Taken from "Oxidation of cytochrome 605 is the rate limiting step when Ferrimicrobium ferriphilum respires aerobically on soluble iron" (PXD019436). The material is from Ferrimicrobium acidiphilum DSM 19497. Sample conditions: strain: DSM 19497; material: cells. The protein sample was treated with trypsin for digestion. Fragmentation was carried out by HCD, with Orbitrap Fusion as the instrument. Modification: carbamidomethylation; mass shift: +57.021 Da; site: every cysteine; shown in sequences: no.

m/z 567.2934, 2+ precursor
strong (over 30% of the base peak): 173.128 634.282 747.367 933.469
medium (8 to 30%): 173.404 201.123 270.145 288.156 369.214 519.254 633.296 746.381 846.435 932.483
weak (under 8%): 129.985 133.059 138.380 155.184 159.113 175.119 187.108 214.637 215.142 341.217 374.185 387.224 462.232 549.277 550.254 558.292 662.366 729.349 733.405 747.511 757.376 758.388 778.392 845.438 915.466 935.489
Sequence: TVSVIN(deam)GATDR
Chance of being right: 99%
Calculated mass: 1132.5724 Da | Error: -0.1 ppm | Bond coverage: 7 of 10 | Protein: YncE family protein (FEAC_11740, A0A0D8FUT1) | Taxon: Ferrimicrobium acidiphilum | Stretches of unproven order: T1-V2, A8-D10
Assigned peaks: 159.113 is internal VS-CO | 173.128 is a2 | 175.119 is y1 | 187.108 is internal VS | 201.123 is b2 | 270.145 is b3-H2O | 288.156 is b3 | 369.214 is b4-H2O | 374.185 is y7^2 | 387.224 is b4 | 462.232 is y4 | 519.254 is y5 | 558.292 is precursor-H2O^2 | 634.282 is y6 | 729.349 is y7-H2O | 747.367 is y7 | 846.435 is y8 | 915.466 is y9-H2O | 933.469 is y9